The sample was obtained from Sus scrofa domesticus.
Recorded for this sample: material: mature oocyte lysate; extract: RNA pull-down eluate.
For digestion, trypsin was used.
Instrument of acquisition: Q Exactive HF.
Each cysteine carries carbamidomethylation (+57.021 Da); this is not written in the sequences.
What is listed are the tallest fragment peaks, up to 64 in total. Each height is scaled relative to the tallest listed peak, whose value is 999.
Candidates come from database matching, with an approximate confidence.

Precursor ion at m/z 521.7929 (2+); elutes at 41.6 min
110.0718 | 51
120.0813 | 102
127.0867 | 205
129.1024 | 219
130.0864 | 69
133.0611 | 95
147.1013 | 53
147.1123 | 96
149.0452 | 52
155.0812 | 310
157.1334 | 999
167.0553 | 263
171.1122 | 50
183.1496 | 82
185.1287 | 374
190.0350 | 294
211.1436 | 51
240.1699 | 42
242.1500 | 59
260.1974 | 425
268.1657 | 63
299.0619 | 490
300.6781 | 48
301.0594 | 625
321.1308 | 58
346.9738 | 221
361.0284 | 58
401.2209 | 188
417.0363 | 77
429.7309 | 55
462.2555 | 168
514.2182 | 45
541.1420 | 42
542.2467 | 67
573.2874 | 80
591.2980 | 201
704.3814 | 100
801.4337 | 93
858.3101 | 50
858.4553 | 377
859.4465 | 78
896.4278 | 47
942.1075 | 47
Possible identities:
- ALGPLESDLK - near certain
PTMs: none
Theoretical neutral mass: 1041.5706 Da
Matched intensity: 60%
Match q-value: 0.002
Peptide ends: one end was not made by the enzyme
Stretches of unproven order: A1-L2, S7-D8
Ions assigned: a2 157.1334, y2 260.1974, y8 858.4553, b2 185.1287, int(GP) 155.0812, y1-18 129.1024, int(GP-28) 127.0867, y5 591.2980, y7^2 401.2209, y4 462.2555, y6 704.3814, y1 147.1123, y7 801.4337, int(PL-28) 183.1496, y5-18 573.2874, y1-17 130.0864, int(PLESD) 542.2467, int(LGP) 268.1657, b3 242.1500, y8^2 429.7309, int(PL) 211.1436, int(LG) 171.1122